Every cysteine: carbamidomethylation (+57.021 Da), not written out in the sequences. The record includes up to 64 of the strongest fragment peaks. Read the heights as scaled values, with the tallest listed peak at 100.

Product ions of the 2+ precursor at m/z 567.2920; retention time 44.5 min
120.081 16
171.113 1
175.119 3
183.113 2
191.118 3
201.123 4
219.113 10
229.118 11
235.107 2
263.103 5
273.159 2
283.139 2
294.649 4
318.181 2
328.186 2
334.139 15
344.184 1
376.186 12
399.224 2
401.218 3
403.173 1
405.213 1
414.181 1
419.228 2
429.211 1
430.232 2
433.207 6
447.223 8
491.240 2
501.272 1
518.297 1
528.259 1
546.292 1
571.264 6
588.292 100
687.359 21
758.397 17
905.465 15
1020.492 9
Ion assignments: 120.081 [imm. F]; 171.113 [AV internal]; 175.119 [y1+]; 191.118 [FA-CO internal]; 201.123 [a2+]; 219.113 [FA internal]; 229.118 [b2+]; 235.107 [DF-CO internal]; 263.103 [DF internal]; 283.139 [PAN internal]; 294.649 [y5++]; 318.181 [FAV internal]; 334.139 [DFA internal]; 344.184 [y6++]; 376.186 [b3+]; 403.173 [y3-NH3+]; 414.181 [PANM internal]; 419.228 [a4+]; 429.211 [b4-H2O+]; 433.207 [DFAV internal]; 447.223 [b4+]; 491.240 [y4+]; 518.297 [a5+]; 546.292 [b5+]; 571.264 [y5-NH3+]; 588.292 [y5+]; 687.359 [y6+]; 758.397 [y7+]; 905.465 [y8+]; 1020.492 [y9+]
Proposed peptide: IDFAVPANMR
Assignment confidence: 99%
Alternatives: none
Mods: none
Matched intensity: 95%
Backbone bonds with an ion: 7 of 9
Protein match: Persulfide dioxygenase ETHE1, mitochondrial (ETHE1, O95571)
Position in protein: 237-246
Observed mass: 1132.569 Da
Residues the ladder does not order: A7-M9

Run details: Taxonomy: Homo sapiens. The fragmentation method was HCD.